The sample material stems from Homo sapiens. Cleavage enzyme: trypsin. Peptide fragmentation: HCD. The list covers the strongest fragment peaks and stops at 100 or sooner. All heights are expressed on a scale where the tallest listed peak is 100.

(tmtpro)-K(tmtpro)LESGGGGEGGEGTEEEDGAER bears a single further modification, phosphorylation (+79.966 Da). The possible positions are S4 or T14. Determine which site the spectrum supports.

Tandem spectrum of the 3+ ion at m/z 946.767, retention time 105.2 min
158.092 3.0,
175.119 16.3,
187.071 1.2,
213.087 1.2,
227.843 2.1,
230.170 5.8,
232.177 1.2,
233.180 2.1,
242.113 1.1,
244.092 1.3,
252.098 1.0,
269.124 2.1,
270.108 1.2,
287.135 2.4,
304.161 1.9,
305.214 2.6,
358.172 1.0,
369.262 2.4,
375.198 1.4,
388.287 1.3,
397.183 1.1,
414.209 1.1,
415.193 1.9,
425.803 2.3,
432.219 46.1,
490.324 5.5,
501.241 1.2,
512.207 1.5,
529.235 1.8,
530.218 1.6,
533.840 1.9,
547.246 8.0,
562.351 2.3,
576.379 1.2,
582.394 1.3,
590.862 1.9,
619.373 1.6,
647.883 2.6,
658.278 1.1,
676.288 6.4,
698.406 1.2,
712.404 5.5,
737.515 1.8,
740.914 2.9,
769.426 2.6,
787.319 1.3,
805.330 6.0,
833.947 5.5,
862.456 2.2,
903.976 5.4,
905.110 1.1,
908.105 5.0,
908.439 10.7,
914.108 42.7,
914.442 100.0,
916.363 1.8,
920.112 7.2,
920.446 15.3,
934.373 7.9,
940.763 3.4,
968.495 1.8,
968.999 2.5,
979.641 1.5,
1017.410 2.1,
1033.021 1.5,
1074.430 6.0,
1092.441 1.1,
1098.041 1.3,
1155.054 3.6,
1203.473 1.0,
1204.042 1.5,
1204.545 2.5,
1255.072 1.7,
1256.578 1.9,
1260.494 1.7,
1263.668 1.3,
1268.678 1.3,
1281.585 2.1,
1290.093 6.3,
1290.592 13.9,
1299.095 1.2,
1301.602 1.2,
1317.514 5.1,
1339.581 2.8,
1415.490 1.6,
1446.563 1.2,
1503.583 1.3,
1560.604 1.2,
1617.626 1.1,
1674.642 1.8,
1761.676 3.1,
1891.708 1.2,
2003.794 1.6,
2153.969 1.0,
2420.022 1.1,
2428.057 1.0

So it is T14: (tmtpro)-K(tmtpro)LESGGGGEGGEGT(ph)EEEDGAER. The assignment to T14 agrees with b9^2 at 712.404, b10^2 at 740.914 and b12^2 at 833.947, while the assignment to S4 does not.

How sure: almost certain
Assigned peaks:
  914.442 precursor-H3PO4^3 13C
  432.219 y4
  914.108 precursor-H3PO4^3
  175.119 y1
  547.246 y5
  934.373 y8
  676.288 y6
  1074.430 y10-H3PO4
  805.330 y7
  490.324 b3^2
  712.404 b9^2
  833.947 b12^2
  903.976 b14-H3PO4^2
  1317.514 y13-H3PO4
  1155.054 b18-H3PO4^2
  940.763 precursor-H2O^3
  1761.676 y19-H3PO4
  158.092 y1-NH3
  740.914 b10^2
  647.883 b8^2
  305.214 intact tag
  769.426 b11^2
  1204.545 b18^2 13C
  968.999 b15-H3PO4^2 13C
  369.262 b1^2
  287.135 y2-NH3
  425.803 b2^2
  562.351 b5^2
  862.456 b13^2
  1017.410 y9-H3PO4
  415.193 y4-NH3
  304.161 y2
  533.840 b4^2
  590.862 b6^2
  529.235 y5-H2O
  968.495 b15-H3PO4^2
  737.515 b1
  916.363 y8-H2O
  1674.642 y18-H3PO4
  1260.494 y12-H3PO4
  2003.794 y21-H3PO4
  619.373 b7^2
  530.218 y5-NH3
  1415.490 y13
  1204.042 b18^2
  1033.021 b16-H3PO4^2
  979.641 b3
  375.198 y3
  244.092 int. GGE
  787.319 y7-H2O
  1503.583 y15-H3PO4
  1560.604 y16-H3PO4
  187.071 int. GE
  1446.563 y14-H3PO4
  658.278 y6-H2O
  414.209 y4-H2O
  1617.626 y17-H3PO4
  1203.473 y11-H3PO4
  358.172 y3-NH3